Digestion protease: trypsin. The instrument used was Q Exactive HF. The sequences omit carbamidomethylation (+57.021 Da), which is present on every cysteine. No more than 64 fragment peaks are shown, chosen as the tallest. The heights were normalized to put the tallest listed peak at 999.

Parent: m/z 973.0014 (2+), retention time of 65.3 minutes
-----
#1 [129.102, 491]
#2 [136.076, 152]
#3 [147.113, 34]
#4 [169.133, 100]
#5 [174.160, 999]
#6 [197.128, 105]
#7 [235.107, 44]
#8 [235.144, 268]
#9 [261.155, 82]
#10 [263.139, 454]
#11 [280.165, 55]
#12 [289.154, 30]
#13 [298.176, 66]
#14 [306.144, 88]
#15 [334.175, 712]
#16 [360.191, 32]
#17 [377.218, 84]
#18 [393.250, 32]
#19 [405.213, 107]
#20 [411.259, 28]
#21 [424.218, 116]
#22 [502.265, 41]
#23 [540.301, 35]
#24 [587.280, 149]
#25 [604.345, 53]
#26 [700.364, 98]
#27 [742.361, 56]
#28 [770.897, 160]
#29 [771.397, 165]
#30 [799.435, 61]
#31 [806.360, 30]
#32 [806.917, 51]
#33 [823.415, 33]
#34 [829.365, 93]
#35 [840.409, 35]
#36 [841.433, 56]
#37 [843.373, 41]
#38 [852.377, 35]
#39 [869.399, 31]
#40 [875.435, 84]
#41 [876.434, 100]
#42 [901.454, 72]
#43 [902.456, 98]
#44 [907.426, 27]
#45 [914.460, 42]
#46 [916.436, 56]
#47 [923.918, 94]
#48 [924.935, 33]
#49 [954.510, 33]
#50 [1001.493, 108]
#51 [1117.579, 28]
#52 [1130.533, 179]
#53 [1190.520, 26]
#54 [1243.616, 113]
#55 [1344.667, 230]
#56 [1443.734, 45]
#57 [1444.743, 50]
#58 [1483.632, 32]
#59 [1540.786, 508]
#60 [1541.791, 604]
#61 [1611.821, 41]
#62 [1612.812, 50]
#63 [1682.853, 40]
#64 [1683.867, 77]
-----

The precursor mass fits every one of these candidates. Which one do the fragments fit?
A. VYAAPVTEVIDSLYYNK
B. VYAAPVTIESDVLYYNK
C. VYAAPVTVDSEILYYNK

VYAAPVTIESDVLYYNK, choice B.

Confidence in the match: 99%
Interpreted peaks: 129.102 = y1-H2O, 136.076 = immonium Y, 147.113 = y1, 169.133 = internal PV-CO, 197.128 = internal PV, 235.107 = internal YA, 235.144 = a2, 261.155 = y2, 263.139 = b2, 280.165 = internal PVT-H2O, 298.176 = internal PVT, 306.144 = internal YAA, 334.175 = b3, 377.218 = a4, 405.213 = b4, 411.259 = internal PVTI, 424.218 = y3, 502.265 = b5, 540.301 = internal PVTIE, 587.280 = y4, 700.364 = y5, 770.897 = y13^2, 771.397 = y13^2+i, 799.435 = y6, 914.460 = y7, 1001.493 = y8, 1130.533 = y9, 1243.616 = y10, 1344.667 = y11, 1443.734 = y12, 1444.743 = y12+i, 1540.786 = y13, 1541.791 = y13+i, 1611.821 = y14, 1612.812 = y14+i, 1682.853 = y15, 1683.867 = y15+i